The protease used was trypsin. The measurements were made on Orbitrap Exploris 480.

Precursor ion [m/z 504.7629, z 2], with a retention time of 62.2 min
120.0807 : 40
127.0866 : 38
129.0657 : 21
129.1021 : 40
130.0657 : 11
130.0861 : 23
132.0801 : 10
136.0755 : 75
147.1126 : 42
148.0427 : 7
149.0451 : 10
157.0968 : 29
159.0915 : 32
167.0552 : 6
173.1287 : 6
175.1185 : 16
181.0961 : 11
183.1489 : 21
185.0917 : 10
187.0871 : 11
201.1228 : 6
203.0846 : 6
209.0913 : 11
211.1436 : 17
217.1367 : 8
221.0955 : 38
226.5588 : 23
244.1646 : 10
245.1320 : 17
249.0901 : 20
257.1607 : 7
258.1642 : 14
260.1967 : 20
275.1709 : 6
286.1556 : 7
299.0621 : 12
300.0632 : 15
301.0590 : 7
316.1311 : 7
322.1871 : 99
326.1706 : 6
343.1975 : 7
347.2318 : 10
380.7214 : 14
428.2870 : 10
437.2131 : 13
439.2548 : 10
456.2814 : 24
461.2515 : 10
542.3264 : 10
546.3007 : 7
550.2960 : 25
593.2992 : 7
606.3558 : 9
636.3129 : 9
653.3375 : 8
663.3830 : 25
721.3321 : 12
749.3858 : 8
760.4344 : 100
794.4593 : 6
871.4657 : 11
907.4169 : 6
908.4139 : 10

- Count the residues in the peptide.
  Length: 8 residues.

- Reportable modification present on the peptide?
  Yes. Modification list: oxidation on M1.

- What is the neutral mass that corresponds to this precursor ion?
  By the relation M = (m/z − 1.00728) × 2, M is 1007.511 Da.

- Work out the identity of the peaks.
  y1 +R = 175.1185 | y2 +F = 322.1871 | y3 +D = 437.2131 | y4 +I = 550.2960 | y5 +L = 663.3830 | y6 +P = 760.4344 | y6²⁺ = 380.7214 | b2 +M[Oxidation]T = 249.0901 | b2-CH4SO = 185.0917 | a2 = 221.0955 | int. PLID = 439.2548 | imm F = 120.0807

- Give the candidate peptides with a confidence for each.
  M[Oxidation]TPLIDFR
Assignment confidence: confident
Alternative assignments: none in contention

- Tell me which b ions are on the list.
  b2.

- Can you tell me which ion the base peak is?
  m/z 760.4344, ion y6, the last 6 residues (PLIDFR), charge 1+.

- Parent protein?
  Dehydrogenase (Ferpe_0972, H9UC39), residues 298 to 305.